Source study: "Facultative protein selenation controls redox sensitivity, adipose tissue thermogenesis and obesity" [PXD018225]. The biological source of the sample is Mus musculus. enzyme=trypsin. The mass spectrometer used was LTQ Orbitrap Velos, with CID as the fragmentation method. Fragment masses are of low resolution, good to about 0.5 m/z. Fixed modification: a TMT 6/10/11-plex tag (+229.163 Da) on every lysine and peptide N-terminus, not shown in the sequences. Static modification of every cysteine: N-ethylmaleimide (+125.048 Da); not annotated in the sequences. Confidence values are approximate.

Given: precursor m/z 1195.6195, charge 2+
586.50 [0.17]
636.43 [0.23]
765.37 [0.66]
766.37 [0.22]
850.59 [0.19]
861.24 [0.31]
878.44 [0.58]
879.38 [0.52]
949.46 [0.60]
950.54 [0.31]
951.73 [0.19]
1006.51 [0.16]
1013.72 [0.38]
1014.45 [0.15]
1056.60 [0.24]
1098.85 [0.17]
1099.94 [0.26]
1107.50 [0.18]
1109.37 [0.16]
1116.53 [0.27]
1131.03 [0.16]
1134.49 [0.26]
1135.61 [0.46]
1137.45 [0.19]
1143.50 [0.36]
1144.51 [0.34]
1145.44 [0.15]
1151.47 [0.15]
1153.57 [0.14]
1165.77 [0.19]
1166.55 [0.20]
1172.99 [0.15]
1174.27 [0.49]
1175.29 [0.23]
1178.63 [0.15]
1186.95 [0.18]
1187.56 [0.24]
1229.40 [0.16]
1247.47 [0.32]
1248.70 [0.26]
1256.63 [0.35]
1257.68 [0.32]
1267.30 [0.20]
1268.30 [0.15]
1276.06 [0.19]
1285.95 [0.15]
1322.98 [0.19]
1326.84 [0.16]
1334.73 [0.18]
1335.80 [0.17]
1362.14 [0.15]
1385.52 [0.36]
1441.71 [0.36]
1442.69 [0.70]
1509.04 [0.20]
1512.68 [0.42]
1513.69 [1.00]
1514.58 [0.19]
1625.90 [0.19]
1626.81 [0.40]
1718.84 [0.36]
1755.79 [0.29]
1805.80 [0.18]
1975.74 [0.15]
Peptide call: DYQEIAGQLSCLEAVLQR
Estimated confidence: confident, 99%
Chemical formula: C101[13C]4H169N26[15N]O34S; Mass error: +3.9 ppm; Bonds covered: 9 of 17; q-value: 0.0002; Protein match: Protein PML (Pml, Q60953); Organism: Mus musculus
Peak annotations:
- 586.50: y5
- 1056.60: y8 +CLE
- 1143.50: y9 +S
- 1256.63: y10 +L
- 1441.71: y12 +GQ
- 1512.68: y13 +A
- 1625.90: y14 +I
- 636.43: b3 +DYQ
- 765.37: b4 +E
- 878.44: b5 +I
- 949.46: b6 +A
- 1006.51: b7 +G
- 1134.49: b8 +Q
- 1247.47: b9 +L
- 1334.73: b10 +S
- 1014.45: y17-H2O 2+
- 1116.53: b8-H2O
- 1187.56: precursor-NH3 2+
- 766.37: b4 M+1
- 950.54: b6 M+1
- 1257.68: y10 M+1
- 1335.80: b10 M+1